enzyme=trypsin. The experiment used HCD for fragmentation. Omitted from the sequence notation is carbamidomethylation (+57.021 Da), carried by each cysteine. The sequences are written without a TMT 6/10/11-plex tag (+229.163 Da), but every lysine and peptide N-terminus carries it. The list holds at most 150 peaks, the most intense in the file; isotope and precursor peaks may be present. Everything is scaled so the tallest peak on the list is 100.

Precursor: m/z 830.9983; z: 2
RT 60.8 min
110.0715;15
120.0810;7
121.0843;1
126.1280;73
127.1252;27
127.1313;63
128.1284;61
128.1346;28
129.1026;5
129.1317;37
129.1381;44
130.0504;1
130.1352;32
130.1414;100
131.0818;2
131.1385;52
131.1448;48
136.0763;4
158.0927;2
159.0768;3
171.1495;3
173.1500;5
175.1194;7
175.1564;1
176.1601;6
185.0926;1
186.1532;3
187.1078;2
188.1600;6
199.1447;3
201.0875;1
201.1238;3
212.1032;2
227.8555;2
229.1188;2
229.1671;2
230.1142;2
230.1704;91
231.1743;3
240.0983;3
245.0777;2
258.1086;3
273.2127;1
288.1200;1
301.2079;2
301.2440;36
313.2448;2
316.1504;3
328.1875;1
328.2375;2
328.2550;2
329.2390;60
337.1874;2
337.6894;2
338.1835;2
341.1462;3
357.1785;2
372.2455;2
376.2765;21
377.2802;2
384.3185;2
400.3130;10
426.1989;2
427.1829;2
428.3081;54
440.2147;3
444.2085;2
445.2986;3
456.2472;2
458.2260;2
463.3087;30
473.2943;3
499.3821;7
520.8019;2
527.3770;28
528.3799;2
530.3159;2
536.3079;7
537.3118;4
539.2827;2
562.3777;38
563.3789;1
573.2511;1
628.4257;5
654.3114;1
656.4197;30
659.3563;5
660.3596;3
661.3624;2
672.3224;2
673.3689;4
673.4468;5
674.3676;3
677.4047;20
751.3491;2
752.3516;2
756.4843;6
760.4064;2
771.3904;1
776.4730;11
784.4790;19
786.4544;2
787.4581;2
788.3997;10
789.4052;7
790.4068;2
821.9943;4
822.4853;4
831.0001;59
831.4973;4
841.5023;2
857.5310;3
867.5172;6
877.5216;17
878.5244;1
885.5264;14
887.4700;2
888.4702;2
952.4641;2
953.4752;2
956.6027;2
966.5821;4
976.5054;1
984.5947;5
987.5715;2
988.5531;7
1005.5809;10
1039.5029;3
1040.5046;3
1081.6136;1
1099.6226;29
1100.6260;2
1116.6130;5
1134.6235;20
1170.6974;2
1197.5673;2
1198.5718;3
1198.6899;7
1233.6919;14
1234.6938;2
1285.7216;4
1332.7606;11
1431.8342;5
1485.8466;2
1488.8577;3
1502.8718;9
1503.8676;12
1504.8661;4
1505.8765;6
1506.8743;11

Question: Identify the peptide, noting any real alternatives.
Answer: VVVEQTVDVSK [99%]

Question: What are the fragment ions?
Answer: reporter ion at 130.1414, intact tag at 230.1704, reporter ion at 126.1280, reporter ion at 127.1313, reporter ion at 128.1284, b1 at 329.2390, prec^2 at 831.0001, b2 at 428.3081, reporter ion at 131.1385, reporter ion at 131.1448, reporter ion at 129.1381, y3 at 562.3777, reporter ion at 129.1317, a1 at 301.2440, reporter ion at 130.1352, y2 at 463.3087, b4 at 656.4197, b8 at 1099.6226, reporter ion at 128.1346, b3 at 527.3770, reporter ion at 127.1252, y1 at 376.2765, y4 at 677.4047, y8 at 1134.6235, b5 at 784.4790, y6 at 877.5216, y9 at 1233.6919, b6 at 885.5264, y10 at 1332.7606, y5 at 776.4730, y7 at 1005.5809, a2 at 400.3130, y7-NH3 at 988.5531, b9 at 1198.6899, a3 at 499.3821, a5 at 756.4843, b6-H2O at 867.5172, a4 at 628.4257, b7 at 984.5947, y8-H2O at 1116.6130, b10 at 1285.7216, prec-H2O^2 at 821.9943, prec^2 iso1 at 831.4973, b7-H2O at 966.5821, prec-NH3^2 at 822.4853, VV-CO internal at 171.1495, VV internal at 199.1447, intact tag iso1 at 231.1743, EQ-H2O internal at 240.0983, a6 at 857.5310, TVD internal at 316.1504, TV internal at 201.1238, EQ internal at 258.1086, y2-H2O at 445.2986, QT internal at 230.1142, b8 iso1 at 1100.6260, y1 iso1 at 377.2802, VEQ internal at 357.1785, y7-H2O at 987.5715, VE internal at 229.1188, QTVD internal at 444.2085, VEQT internal at 458.2260, VVEQ internal at 456.2472, QT-H2O internal at 212.1032, y9 iso1 at 1234.6938, b3 iso1 at 528.3799, a7 at 956.6027, a9 at 1170.6974, VS internal at 187.1078, y3 iso1 at 563.3789, y6 iso1 at 878.5244, b8-H2O at 1081.6136, VVE internal at 328.1875